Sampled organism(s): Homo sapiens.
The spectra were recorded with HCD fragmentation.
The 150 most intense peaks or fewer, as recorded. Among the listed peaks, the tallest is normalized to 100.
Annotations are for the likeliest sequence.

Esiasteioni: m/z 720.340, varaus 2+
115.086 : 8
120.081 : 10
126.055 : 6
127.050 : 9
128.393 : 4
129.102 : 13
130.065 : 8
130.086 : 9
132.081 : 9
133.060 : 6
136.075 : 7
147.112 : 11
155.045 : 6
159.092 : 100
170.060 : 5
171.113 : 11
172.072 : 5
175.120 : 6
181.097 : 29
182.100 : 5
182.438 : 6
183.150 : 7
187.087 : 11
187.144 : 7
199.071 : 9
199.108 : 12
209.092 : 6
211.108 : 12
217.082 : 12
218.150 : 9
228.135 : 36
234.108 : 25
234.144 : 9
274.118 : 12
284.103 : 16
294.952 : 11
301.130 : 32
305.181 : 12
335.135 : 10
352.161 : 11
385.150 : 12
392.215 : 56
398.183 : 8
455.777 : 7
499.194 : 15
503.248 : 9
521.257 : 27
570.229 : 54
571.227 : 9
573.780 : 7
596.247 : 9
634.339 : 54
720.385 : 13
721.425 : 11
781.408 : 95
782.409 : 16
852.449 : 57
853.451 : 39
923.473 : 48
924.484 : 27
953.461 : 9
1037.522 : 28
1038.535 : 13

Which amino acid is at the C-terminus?
That is lysine (K).

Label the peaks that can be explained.
159.092 = immonium W | 781.408 = y7+ | 852.449 = y8+ | 392.215 = y4+ | 634.339 = y6+ | 570.229 = b5-H2O+ | 923.473 = y9+ | 853.451 = y8+ iso1 | 301.130 = int. WN | 1037.522 = y10+ | 924.484 = y9+ iso1 | 521.257 = y5+ | 782.409 = y7+ iso1 | 499.194 = b4-H2O+ | 129.102 = y1-H2O+ | 385.150 = b3-H2O+ | 274.118 = int. SW | 217.082 = b2+ | 305.181 = y3+ | 147.112 = y1+ | 120.081 = immonium F | 503.248 = y5-H2O+ | 199.071 = b2-H2O+ | 130.086 = y1-NH3+ | 218.150 = y2+

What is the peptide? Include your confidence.
ESWNAAFLESSAK
How sure: 0.99
Lower-ranked matches: none found

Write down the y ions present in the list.
y1, y2, y3, y4, y5, y6, y7, y8, y9 and y10.

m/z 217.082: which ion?
m/z 217.082: b2+, the first 2 residues (ES), charge 1+.

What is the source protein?
GTP-binding protein Rheb (RHEB, Q15382), residues 139 to 151.

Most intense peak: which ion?
You are looking at immonium W at m/z 159.092, which corresponds to the immonium ion of tryptophan.